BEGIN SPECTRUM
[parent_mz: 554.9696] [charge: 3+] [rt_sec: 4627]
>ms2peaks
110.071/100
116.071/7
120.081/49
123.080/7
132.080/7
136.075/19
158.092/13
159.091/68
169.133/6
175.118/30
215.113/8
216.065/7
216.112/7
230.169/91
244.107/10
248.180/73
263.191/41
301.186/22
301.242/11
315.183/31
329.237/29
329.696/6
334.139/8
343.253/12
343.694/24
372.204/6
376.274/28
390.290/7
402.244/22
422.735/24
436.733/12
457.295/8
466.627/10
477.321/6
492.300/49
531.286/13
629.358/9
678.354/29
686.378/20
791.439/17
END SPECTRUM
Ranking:
  [TMT6plex]-VYHGWLFEGLGR (confidence 99%)
Modifications: a TMT 6/10/11-plex tag on the N-terminus; Formula: C77[13C]4H116N19[15N]O18; Precursor mass error: -0.7 ppm; Protein: Src-like-adapter (Sla, Q60898); Position in protein: 80-91; Precursor neutral mass: 1661.887 Da
Matched peaks:
110.071	immonium H
120.081	immonium F
136.075	immonium Y
158.092	y1-NH3
159.091	immonium W
175.118	y1
215.113	y2-NH3
216.112	GW-CO internal
230.169	cleaved tag
244.107	GW internal
301.242	a1
315.183	b3^2+
329.237	b1
334.139	FEG internal
343.694	b4^2+
402.244	y4
436.733	b5^2+
492.300	b2
531.286	y5
629.358	b3
678.354	y6
686.378	b4
791.439	y7

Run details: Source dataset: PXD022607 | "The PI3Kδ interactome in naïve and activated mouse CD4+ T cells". Sampled organism(s): Mus musculus. Recorded for this sample: material: CD4+ T cell blasts; extract: streptavidin affinity purification; mixed: p110δ-AviTag vs control pull-down, unstimulated vs TCR-stimulated. Protease: trypsin. Instrument = Q Exactive Plus; fragmentation = HCD.